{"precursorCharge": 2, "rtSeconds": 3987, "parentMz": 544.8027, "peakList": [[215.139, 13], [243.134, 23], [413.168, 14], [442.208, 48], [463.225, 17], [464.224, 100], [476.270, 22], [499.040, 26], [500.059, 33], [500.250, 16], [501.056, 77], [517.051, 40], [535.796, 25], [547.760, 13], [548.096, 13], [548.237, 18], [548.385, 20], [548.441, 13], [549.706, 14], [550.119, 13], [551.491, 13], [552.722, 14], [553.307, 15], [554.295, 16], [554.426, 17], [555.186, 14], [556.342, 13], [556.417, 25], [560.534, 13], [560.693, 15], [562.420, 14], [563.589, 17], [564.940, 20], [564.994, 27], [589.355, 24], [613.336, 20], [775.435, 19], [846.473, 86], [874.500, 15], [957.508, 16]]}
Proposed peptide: IEAWISEKL
Certainty: 0.99
Lower-ranked matches: -
Mods: none
Molecular formula: C51H81N11O15
Calculated monoisotopic mass: 1087.5914 Da
Precursor error: -0.5 ppm
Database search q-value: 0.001
Source protein: Spectrin alpha chain, non-erythrocytic 1 (SPTAN1, Q13813)
Location: 1563-1571
Protein's organism: Homo sapiens
Peak labels: 846.47 (y7), 535.80 (precursor-H2O++), 589.36 (y5), 243.13 (b2), 476.27 (y4), 613.34 (b5), 775.44 (y6), 957.51 (b8), 500.25 (b4), 215.14 (a2)

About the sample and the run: The sample comes from Homo sapiens. Recorded for this sample: material: kidney tumor tissue; clinical group: clear cell renal cell carcinoma. Enzyme field: none; sample not digested. Instrument used: LTQ Orbitrap. Fragmentation used: CID.